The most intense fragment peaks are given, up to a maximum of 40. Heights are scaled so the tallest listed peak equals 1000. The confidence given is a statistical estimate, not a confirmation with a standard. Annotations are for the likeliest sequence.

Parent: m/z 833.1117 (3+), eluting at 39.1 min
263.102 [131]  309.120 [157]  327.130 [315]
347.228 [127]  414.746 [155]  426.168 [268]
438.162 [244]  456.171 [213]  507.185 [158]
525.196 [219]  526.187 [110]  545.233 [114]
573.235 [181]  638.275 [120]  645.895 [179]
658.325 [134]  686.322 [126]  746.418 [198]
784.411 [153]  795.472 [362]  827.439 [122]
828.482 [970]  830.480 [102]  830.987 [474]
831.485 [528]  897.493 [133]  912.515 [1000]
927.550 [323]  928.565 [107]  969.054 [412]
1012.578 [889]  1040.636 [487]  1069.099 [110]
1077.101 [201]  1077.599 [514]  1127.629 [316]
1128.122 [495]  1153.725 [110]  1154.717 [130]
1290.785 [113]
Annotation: y17^2 = 912.52 | y8 = 828.48 | y19^2 = 1012.58 | y16^2+i = 831.49 | y21^2+i = 1128.12 | y10 = 1040.64 | y16^2 = 830.99 | y18^2 = 969.05 | y15^2 = 795.47 | y9 = 927.55 | y21^2 = 1127.63 | b3-H2O = 327.13 | b4-H2O = 456.17 | y20^2 = 1077.10 | y12^2 = 645.90 | y8^2 = 414.75 | y3 = 347.23 | precursor-NH3^3 = 827.44 | y12 = 1290.79 | y11 = 1153.73
Candidates, best first:
* ENTESLYAGLEHIIVPGVVESLK | 0.99
Modifications: none
Formula: C112H181N27O37
Calculated mass: 2496.3112 Da
Mass error: +0.8 ppm
Explained intensity: 70%
Cleavages seen: 13 of 22
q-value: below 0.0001
Protein match: Isocitrate dehydrogenase, NAD-dependent (MXAN_6337, Q1CYR1)
Organism: Myxococcus xanthus
Observed mass: 2496.313 Da

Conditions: Material from Myxococcus xanthus DK 1622 was analysed. The sample: strain: DK1622 background; material: cells. Protease: trypsin. Precursors were fragmented using HCD; instrument: Orbitrap Exploris 480.